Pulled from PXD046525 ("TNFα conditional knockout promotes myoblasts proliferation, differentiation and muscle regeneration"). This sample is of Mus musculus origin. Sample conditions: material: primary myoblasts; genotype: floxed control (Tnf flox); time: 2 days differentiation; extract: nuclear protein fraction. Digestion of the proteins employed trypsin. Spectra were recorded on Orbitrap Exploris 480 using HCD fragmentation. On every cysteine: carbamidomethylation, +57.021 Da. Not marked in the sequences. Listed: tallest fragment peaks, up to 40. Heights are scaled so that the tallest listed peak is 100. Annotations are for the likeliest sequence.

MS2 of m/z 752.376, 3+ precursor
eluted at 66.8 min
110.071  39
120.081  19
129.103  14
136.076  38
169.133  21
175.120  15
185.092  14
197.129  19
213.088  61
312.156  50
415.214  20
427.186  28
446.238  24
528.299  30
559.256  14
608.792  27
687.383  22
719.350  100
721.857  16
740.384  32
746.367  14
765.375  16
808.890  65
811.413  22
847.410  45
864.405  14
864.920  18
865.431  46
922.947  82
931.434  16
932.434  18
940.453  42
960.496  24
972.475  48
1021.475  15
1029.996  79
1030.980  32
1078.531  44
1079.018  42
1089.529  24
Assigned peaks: none made
Sequence: unidentified
Precursor neutral mass: 2254.106 Da